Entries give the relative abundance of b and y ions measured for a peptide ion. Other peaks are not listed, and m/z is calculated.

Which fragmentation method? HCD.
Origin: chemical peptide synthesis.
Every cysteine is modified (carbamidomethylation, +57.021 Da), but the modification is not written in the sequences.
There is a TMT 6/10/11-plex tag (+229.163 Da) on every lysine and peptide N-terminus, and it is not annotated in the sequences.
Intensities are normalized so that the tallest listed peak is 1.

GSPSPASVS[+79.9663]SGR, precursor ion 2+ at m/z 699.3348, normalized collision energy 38
  175.119;0.550 <y1>
  232.140;0.150 <y2>
  287.192;0.330 <b1>
  319.172;0.360 <y3>
  374.224;1.000 <b2>
  558.308;0.670 <b4>
  726.398;0.500 <b6>
  813.430;0.440 <b7>
  912.499;0.130 <b8>

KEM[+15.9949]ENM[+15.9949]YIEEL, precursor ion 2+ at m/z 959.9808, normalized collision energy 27
  132.102;0.060 <y1>
  261.145;0.030 <y2>
  390.187;0.030 <y3>
  503.271;0.030 <y4>
  553.799;0.050 <b5++>
  587.428;0.060 <b1>
  627.317;0.210 <b6++>
  666.334;0.020 <y5>
  708.849;0.700 <b7++>
  716.471;0.070 <b2>
  765.391;0.970 <b8++>
  829.912;0.960 <b9++>
  894.433;1.000 <b10++>
  992.549;0.040 <b4>
  1106.592;0.050 <b5>
  1253.627;0.030 <b6>
  1416.690;0.020 <b7>
  1529.774;0.020 <b8>

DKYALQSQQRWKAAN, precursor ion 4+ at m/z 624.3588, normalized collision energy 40
  133.061;0.150 <y1>
  204.098;0.030 <y2>
  345.197;0.520 <b1>
  351.731;0.180 <b2++>
  433.263;0.460 <b3++>
  468.781;1.000 <b4++>
  487.790;0.040 <y6++>
  525.323;0.720 <b5++>
  551.820;0.050 <y7++>
  559.654;0.100 <b10+++>
  589.353;0.680 <b6++>
  615.849;0.060 <y8++>
  632.393;0.200 <y4>
  632.869;0.250 <b7++>
  659.365;0.100 <y9++>
  696.898;0.140 <b8++>
  702.455;0.030 <b2>
  717.413;0.140 <y14+++>
  723.394;0.070 <y10++>
  760.927;0.110 <b9++>
  779.936;0.080 <y11++>
  815.455;0.100 <y12++>
  818.472;0.170 <y5>
  865.518;0.080 <b3>
  896.986;0.060 <y13++>
  936.555;0.080 <b4>
  1049.640;0.060 <b5>

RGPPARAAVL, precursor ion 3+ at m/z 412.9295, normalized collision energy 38
  132.102;0.976 <y1>
  193.639;0.659 <b1++>
  222.150;0.366 <b2++>
  231.170;0.146 <y2>
  270.676;0.171 <b3++>
  319.203;0.049 <b4++>
  354.721;0.244 <b5++>
  386.271;0.098 <b1>
  426.259;1.000 <y9++>
  432.772;0.171 <b6++>
  443.293;0.049 <b2>
  468.290;0.122 <b7++>
  503.809;0.439 <b8++>
  600.383;0.171 <y6>
  697.436;0.537 <y7>
  708.435;0.073 <b5>
  794.488;0.268 <y8>
  851.510;0.146 <y9>

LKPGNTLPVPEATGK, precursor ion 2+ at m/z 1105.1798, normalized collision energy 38
  343.254;0.220 <b1>
  376.276;0.160 <y1>
  433.297;0.250 <y2>
  534.345;0.220 <y3>
  591.884;0.200 <b7++>
  605.382;0.260 <y4>
  640.411;0.020 <b8++>
  689.945;0.070 <b9++>
  700.512;0.820 <b2>
  734.425;0.030 <y5>
  802.992;0.020 <b11++>
  831.477;1.000 <y6>
  854.586;0.020 <b4>
  930.546;0.030 <y7>
  934.056;0.080 <y14++>
  968.629;0.150 <b5>
  1027.599;0.520 <y8>
  1069.677;0.190 <b6>
  1140.683;0.060 <y9>
  1182.761;0.230 <b7>
  1241.730;0.030 <y10>
  1279.814;0.030 <b8>
  1378.882;0.130 <b9>
  1509.847;0.080 <y13>
  1604.978;0.020 <b11>

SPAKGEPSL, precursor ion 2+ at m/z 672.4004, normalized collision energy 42
  219.134;0.130 <y2>
  316.187;0.270 <y3>
  317.202;1.000 <b1>
  414.255;0.020 <b2>
  421.779;0.160 <b4++>
  450.289;0.140 <b5++>
  485.292;0.170 <b3>
  514.303;0.070 <y8++>
  514.811;0.760 <b6++>
  563.337;0.100 <b7++>
  606.853;0.100 <b8++>
  859.509;0.100 <y6>
  899.571;0.040 <b5>
  930.546;0.040 <y7>
  1027.599;0.270 <y8>
  1028.614;0.240 <b6>

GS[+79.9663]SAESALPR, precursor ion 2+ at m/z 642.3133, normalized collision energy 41
  175.119;0.800 <y1>
  272.172;1.000 <y2>
  287.192;0.410 <b1>
  385.256;0.180 <y3>
  456.293;0.170 <y4>
  541.222;0.040 <b3>
  543.325;0.530 <y5>
  612.259;0.120 <b4>
  672.367;0.090 <y6>
  741.302;0.120 <b5>
  743.405;0.090 <y7>
  828.334;0.020 <b6>
  830.437;0.130 <y8>

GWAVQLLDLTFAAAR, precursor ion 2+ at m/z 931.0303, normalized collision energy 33
  175.119;0.740 <y1>
  287.192;0.470 <b1>
  473.271;0.700 <b2>
  544.308;0.820 <b3>
  643.377;0.780 <b4>
  749.430;1.000 <y7>
  771.435;0.750 <b5>
  864.457;0.120 <y8>
  884.519;0.430 <b6>
  977.541;0.150 <y9>
  997.603;0.110 <b7>
  1090.625;0.330 <y10>
  1112.630;0.620 <b8>
  1218.684;0.480 <y11>
  1225.714;0.090 <b9>
  1317.753;0.170 <y12>
  1388.790;0.340 <y13>

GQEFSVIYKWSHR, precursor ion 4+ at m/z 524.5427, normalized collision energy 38
  175.119;0.400 <y1>
  287.192;0.060 <b1>
  312.178;0.080 <y2>
  399.210;0.100 <y3>
  415.250;0.380 <b2>
  471.777;0.220 <y5++>
  544.293;1.000 <b3>
  553.309;0.810 <y6++>
  609.851;0.970 <y7++>
  659.385;0.420 <y8++>
  691.361;0.230 <b4>
  702.901;0.630 <y9++>
  776.435;0.090 <y10++>
  778.393;0.280 <b5>
  877.462;0.110 <b6>

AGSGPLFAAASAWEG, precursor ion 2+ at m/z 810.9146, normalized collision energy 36
  301.207;0.103 <b1>
  358.229;0.029 <b2>
  391.161;0.073 <y3>
  445.261;0.073 <b3>
  502.282;0.191 <b4>
  712.419;1.000 <b6>
  859.488;0.485 <b7>
  930.525;0.441 <b8>
  1001.562;0.309 <b9>
  1072.599;0.206 <b10>
  1159.631;0.118 <b11>
  1230.668;0.103 <b12>

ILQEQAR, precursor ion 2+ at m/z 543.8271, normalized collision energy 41
  175.119;1.000 <y1>
  246.156;0.070 <y2>
  343.254;0.580 <b1>
  374.215;0.320 <y3>
  456.338;0.620 <b2>
  503.257;0.060 <y4>
  584.397;0.600 <b3>
  631.316;0.180 <y5>
  713.440;0.500 <b4>
  744.400;0.640 <y6>
  841.498;0.330 <b5>